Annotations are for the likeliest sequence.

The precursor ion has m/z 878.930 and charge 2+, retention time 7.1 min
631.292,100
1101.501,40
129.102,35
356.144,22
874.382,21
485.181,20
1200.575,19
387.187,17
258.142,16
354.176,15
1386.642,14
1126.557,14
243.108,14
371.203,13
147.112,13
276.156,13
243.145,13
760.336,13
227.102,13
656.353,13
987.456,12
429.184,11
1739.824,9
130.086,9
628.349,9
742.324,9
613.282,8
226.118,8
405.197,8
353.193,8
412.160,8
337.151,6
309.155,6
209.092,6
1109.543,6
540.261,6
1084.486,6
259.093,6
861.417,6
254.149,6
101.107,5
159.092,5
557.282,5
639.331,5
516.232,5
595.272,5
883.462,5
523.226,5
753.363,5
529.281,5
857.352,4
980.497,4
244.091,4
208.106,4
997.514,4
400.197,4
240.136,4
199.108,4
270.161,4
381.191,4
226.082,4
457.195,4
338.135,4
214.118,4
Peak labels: 147.112 -> y1+, 276.156 -> y2+, 405.197 -> y3+, 631.292 -> y5+, 760.336 -> y6+, 874.382 -> y7+, 987.456 -> y8+, 1101.501 -> y9+, 1200.575 -> y10+, 1386.642 -> y11+, 243.145 -> b2+, 371.203 -> b3+, 557.282 -> b4+, 656.353 -> b5+, 883.462 -> b7+, 997.514 -> b8+, 1126.557 -> b9+, 129.102 -> y1-H2O+, 130.086 -> y1-NH3+, 258.142 -> y2-H2O+, 387.187 -> y3-H2O+, 516.232 -> y4-H2O+, 613.282 -> y5-H2O+, 742.324 -> y6-H2O+, 857.352 -> y7-NH3+, 429.184 -> y7-NH3++, 1084.486 -> y9-NH3+, 226.118 -> b2-NH3+, 353.193 -> b3-H2O+, 354.176 -> b3-NH3+, 540.261 -> b4-NH3+, 639.331 -> b5-NH3+, 753.363 -> b6-NH3+, 980.497 -> b8-NH3+, 1109.543 -> b9-NH3+, 101.107 -> a1+, 199.108 -> internal EP-CO, 209.092 -> internal EP-H2O, 214.118 -> internal VN, 226.082 -> internal NE-H2O, 227.102 -> internal EP, 243.108 -> internal NQ, 244.091 -> internal NE, 259.093 -> internal EE, 338.135 -> internal EPE-H2O, 356.144 -> internal EPE, 400.197 -> internal WVN, 159.092 -> immonium W
Likeliest peptide: KNQWVNLNEPEEEK
Confidence: 0.99
Modifications: none; Chemical formula: C76H117N21O27; Calculated mass: 1755.8428 Da; Explained intensity: 85%; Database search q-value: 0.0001; Stretches of unproven order: K1-N2, P10-E11

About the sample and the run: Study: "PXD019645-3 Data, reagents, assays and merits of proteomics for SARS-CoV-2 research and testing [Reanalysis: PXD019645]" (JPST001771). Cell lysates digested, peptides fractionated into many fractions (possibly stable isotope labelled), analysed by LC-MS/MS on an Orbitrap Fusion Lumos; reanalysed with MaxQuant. Sample conditions: material: cells. Digestion: trypsin. Mass spectrometer: Orbitrap Fusion Lumos.